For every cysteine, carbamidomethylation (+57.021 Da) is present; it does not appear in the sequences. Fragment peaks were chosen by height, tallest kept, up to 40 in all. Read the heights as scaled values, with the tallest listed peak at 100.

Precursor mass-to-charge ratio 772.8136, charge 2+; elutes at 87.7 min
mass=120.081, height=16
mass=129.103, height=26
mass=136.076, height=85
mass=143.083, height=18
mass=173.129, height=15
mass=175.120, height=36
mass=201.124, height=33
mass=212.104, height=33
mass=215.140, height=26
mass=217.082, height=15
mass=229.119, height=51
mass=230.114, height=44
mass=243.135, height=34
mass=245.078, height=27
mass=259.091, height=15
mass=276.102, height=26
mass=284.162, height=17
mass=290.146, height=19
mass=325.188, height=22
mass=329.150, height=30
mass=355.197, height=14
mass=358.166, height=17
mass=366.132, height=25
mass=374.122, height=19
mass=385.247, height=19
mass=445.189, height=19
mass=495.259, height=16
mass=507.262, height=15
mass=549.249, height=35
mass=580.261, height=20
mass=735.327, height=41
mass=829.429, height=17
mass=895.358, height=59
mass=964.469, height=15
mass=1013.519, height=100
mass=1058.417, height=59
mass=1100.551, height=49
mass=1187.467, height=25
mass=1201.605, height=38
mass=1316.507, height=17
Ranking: {"LDEEYCWCVDR": 0.99}
Mods: only the fixed ones
Bond coverage: 8 of 10
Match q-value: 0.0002
Protein match: Uncharacterized protein (NEMVEDRAFT_v1g196524, A7RFR0)
Measured neutral mass: 1543.613 Da
Order not shown by the fragments: L1-D2, C8-V9
Identified fragments: immonium Y = 136.076 | y1+ = 175.120 | a2+ = 201.124 | b2+ = 229.119 | y2+ = 290.146 | b3+ = 358.166 | int DEE = 374.122 | y4+ = 549.249 | y5+ = 735.327 | y6+ = 895.358 | y7+ = 1058.417 | y8+ = 1187.467 | y9+ = 1316.507

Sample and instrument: The origin of the sample is Nematostella vectensis. Protease: trypsin. How were the spectra acquired? On Q Exactive, using HCD.